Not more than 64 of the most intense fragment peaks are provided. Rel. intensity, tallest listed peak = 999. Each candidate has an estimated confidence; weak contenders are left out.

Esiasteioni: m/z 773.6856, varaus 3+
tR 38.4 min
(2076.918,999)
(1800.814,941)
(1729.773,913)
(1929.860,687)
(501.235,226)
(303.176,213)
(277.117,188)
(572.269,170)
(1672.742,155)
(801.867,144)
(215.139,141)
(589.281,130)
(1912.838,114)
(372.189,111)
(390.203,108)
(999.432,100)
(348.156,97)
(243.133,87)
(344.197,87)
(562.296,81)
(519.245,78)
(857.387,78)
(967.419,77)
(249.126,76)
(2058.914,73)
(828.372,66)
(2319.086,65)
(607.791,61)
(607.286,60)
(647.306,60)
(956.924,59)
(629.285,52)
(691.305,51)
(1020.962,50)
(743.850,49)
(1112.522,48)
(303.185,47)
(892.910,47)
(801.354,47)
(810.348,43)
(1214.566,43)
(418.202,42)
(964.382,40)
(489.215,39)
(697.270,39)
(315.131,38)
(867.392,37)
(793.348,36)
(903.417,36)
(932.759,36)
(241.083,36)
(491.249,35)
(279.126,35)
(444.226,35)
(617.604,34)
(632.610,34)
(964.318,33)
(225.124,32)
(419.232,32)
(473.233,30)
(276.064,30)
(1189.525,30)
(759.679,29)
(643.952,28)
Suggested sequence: ELFEAGADC(+57.02)LTLGNHSWDQR 0.99
Modified residues: carbamidomethylation on C9
Chemical formula: C99H147N29O34S
Calculated monoisotopic mass: 2318.0386 Da
Error: -1.6 ppm
Intensity explained: 80%
Bond coverage: 14 of 19
Protein match: Metallophosphatase domain protein (CCNA_03353, A0A0H3CEN8)
Species: Caulobacter vibrioides
Ions assigned:
ion	m/z
a2	215.139
b2-H2O	225.124
b2	243.133
internal DC(+57.02)	276.064
internal FE	277.117
y2	303.176
internal AGAD	315.131
internal FEA	348.156
b3-H2O	372.189
b3	390.203
y3	418.202
a4	491.249
b4-H2O	501.235
b4	519.245
b5-H2O	572.269
y10(2+)	607.286
y10(2+) 13C	607.791
b6-H2O	629.285
y17(3+)	643.952
b6	647.306
y5	691.305
y12(2+)	743.850
y13(2+)	801.354
y6	828.372
y17-NH3(2+)	956.924
y8	999.432
y9	1112.522
b11-H2O	1189.525
y14	1672.742
y15	1729.773
y16	1800.814
y17-NH3	1912.838
y17	1929.860
y18-H2O	2058.914
y18	2076.918

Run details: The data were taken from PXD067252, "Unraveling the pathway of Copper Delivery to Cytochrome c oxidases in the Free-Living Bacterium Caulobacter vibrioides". Species sampled: Caulobacter vibrioides NA1000. Sample details: strain: NA1000; material: whole cells. For digestion, trypsin was used. Instrument for these spectra: timsTOF Pro.